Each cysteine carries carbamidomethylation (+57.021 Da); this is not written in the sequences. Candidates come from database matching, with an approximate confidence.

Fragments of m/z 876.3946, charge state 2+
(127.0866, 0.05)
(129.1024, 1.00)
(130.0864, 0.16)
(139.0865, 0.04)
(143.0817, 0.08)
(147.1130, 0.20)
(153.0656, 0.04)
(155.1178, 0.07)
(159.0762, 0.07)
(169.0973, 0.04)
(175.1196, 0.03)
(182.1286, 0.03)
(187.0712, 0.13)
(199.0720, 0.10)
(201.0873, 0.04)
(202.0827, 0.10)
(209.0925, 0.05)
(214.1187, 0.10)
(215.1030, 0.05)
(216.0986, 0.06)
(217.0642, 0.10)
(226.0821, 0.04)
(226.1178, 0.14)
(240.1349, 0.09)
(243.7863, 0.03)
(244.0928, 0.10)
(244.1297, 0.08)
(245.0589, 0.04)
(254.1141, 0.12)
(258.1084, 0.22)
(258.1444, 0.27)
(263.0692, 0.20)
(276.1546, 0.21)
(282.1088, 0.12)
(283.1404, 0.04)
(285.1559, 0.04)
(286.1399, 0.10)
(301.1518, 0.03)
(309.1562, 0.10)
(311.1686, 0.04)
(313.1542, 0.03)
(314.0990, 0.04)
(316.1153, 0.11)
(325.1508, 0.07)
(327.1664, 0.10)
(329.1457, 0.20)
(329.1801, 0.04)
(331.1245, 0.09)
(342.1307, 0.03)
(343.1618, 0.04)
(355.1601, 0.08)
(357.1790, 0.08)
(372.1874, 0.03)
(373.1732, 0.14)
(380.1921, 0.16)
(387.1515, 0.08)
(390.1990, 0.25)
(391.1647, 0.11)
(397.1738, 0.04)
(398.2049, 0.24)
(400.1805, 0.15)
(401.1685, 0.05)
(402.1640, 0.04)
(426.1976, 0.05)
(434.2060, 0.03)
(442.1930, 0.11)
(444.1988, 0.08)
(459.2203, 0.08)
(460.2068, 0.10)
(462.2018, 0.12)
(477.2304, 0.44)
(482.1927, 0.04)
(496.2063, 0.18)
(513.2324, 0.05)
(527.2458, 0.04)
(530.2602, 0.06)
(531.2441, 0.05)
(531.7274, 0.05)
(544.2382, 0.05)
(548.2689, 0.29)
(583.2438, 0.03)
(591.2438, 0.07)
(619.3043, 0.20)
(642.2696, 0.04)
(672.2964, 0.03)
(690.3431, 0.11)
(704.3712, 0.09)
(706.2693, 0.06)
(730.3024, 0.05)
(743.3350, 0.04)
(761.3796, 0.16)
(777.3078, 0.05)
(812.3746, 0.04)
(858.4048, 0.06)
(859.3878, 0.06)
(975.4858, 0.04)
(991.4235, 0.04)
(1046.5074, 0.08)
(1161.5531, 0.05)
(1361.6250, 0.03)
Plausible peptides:
1. M[+15.9949]DKAEDAVDAAAASNEK, probability 99%
Chemical formula: C69H114N20O31S
Calculated mass: 1750.7680 Da
Intensity explained: 75%
Backbone bonds with an ion: 14 of 16
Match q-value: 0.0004
Precursor neutral mass: 1750.775 Da
Identified fragments:
y1 147.1130
y2 276.1546
y3 390.1990
y4 477.2304
y5 548.2689
y6 619.3043
y7 690.3431
y8 761.3796
y10 975.4858
y11 1046.5074
y14 1361.6250
b2 263.0692
b3 391.1647
b4 462.2018
b5 591.2438
b6 706.2693
b7 777.3078
b9++ 496.2063
b10++ 531.7274
y1-H2O 129.1024
y1-NH3 130.0864
y2-H2O 258.1444
y3-H2O 372.1874
y3-NH3 373.1732
y4-H2O 459.2203
y4-NH3 460.2068
y5-H2O 530.2602
y5-NH3 531.2441
y9-H2O 858.4048
y9-NH3 859.3878
b2-CH4SO 199.0720
b2-H2O 245.0589
b3-CH4SO 327.1664
b4-CH4SO 398.2049
b5-CH4SO 527.2458
b6-CH4SO 642.2696
b8-CH4SO 812.3746
b15-NH3++ 730.3024
a4 434.2060
int AA 143.0817
int AS 159.0762
int DA 187.0712
int AE 201.0873
int SN 202.0827
int AAA 214.1187
int VD 215.1030
int NE-CO 216.0986
int NE-H2O 226.0821
int NE 244.0928
int DK 244.1297
int DAA 258.1084
int AAAA 285.1559
int DAV 286.1399
int AAAS 301.1518
int AED 316.1153
int DAAA 329.1457
int KAE 329.1801
int SNE 331.1245
int AVDA 357.1790
int AEDA 387.1515
int DAVD 401.1685
int ASNE 402.1640

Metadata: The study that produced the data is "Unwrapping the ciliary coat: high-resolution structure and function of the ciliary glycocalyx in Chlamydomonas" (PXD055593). The material is from Chlamydomonas reinhardtii. Experimental condition: strain: M32; genotype: wild type; material: isolated cilia. The enzyme used for digestion was trypsin. Setup: Q Exactive HF, HCD.